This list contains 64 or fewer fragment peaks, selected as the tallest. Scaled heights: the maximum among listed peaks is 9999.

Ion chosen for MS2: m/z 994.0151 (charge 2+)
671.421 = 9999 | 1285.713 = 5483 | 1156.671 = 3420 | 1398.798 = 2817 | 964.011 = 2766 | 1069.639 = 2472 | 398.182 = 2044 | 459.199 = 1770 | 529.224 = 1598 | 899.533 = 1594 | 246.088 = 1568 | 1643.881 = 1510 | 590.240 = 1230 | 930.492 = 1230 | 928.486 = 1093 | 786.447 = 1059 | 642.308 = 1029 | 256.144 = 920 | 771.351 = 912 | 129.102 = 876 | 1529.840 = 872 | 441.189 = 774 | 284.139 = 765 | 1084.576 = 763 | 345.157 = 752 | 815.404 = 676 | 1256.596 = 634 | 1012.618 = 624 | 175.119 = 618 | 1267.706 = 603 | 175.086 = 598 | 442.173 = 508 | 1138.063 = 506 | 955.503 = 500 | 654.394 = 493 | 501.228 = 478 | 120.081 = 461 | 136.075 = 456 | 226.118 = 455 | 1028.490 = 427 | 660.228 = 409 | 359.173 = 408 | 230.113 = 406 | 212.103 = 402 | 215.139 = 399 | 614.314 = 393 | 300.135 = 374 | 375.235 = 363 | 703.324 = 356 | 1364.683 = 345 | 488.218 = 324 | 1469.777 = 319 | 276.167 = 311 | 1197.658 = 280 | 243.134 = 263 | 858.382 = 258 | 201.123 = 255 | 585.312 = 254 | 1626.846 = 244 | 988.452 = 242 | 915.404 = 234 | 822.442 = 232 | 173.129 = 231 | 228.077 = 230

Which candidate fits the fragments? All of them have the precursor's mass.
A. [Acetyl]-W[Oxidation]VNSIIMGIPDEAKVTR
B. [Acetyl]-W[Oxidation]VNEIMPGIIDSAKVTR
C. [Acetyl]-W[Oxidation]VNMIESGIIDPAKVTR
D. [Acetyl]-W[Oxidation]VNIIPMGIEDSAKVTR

C fits best. b and y ions matched: 6 for A, 7 for B, 14 for C and 6 for D.

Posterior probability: 0.99
Assigned peaks:
175.119  y1
276.167  y2
375.235  y3
671.421  y6
786.447  y7
899.533  y8
1012.618  y9
1069.639  y10
1156.671  y11
1285.713  y12
1398.798  y13
1529.840  y14
1643.881  y15
822.442  y15^2
654.394  y6-NH3
1267.706  y12-H2O
1626.846  y15-NH3
173.129  VT-CO internal
201.123  VT internal
215.139  IE-CO internal
243.134  IE internal
246.088  NM internal
345.157  VNM internal
359.173  NMI internal
488.218  NMIE internal